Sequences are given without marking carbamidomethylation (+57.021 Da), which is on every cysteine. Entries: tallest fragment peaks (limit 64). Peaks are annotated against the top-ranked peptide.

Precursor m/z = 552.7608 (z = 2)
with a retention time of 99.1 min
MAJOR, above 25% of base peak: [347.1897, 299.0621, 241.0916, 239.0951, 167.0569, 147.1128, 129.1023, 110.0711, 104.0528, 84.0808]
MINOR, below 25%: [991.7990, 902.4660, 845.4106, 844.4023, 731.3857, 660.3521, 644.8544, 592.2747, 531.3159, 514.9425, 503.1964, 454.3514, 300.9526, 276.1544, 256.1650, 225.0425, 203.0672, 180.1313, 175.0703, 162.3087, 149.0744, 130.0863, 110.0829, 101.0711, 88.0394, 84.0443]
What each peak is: 84.0443: imm. E-H2O; 84.0808: imm. K-NH3; 88.0394: a1; 129.1023: y1-H2O; 130.0863: y1-NH3; 147.1128: y1; 175.0703: a2; 203.0672: b2; 256.1650: int AIA; 276.1544: y2; 347.1897: y3; 531.3159: y5; 660.3521: y6; 731.3857: y7; 902.4660: y9
First choice: DSGNAEAIAEK
Probability correct: 0.99
Elemental formula: C44H73N13O20
Error: -2.2 ppm
Explained intensity: 40%
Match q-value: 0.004
Source protein: Flavodoxin (fldA, O25776)
Precursor neutral mass: 1103.507 Da
Cleavage: one end was not made by the enzyme
Stretches of unproven order: D1-S2, G3-N4, A7-I8

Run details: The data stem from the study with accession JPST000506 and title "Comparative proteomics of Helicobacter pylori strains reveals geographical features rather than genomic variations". Recorded for this sample: organism: Helicobacter pylori. Proteins were digested with trypsin.